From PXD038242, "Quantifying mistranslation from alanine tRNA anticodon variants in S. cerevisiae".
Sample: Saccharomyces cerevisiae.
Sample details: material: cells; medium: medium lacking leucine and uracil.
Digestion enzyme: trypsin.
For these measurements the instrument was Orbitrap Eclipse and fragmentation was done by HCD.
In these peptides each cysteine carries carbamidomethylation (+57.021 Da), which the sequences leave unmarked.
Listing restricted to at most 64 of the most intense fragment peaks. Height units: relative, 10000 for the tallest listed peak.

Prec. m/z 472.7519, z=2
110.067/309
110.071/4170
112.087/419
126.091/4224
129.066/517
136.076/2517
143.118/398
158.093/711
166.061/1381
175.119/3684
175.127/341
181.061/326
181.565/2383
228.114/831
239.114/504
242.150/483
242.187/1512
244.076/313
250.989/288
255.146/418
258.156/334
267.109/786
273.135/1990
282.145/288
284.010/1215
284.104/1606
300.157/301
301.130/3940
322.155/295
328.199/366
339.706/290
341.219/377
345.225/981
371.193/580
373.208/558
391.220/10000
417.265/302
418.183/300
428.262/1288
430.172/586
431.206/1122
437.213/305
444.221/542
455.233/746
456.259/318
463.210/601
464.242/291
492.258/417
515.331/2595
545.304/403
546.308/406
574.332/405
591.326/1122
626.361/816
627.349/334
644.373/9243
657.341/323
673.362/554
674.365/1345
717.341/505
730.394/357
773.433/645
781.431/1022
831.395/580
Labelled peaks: 175.119 [y1 +R], 345.225 [y3 +AV], 515.331 [y4 +K[+42.0106]], 644.373 [y5 +E], 781.431 [y6 +H], 391.220 [y6^2+], 301.130 [b2 +YH], 430.172 [b3 +E], 158.093 [y1-NH3], 328.199 [y3-NH3], 626.361 [y5-H2O], 627.349 [y5-NH3], 273.135 [a2], 464.242 [prec-NH3^2+], 239.114 [internal HE-CO], 242.150 [internal K[+42.0106]A], 267.109 [internal HE], 282.145 [internal EK[+42.0106]-H2O], 300.157 [internal EK[+42.0106]], 341.219 [internal K[+42.0106]AV], 371.193 [internal EK[+42.0106]A], 437.213 [internal HEK[+42.0106]], 110.071 [imm. H], 112.087 [imm. R-NH3], 126.091 [imm. K(ac)-NH3], 136.076 [imm. Y], 143.118 [imm. K(ac)]
Peptide matches:
  YHEK[+42.0106]AVR (confidence 99%)
Modified residues: acetylation on K4
Elemental formula: C42H65N13O12
Theoretical neutral mass: 943.4876 Da
Share of listed intensity explained: 67%
Protein's organism: Saccharomyces cerevisiae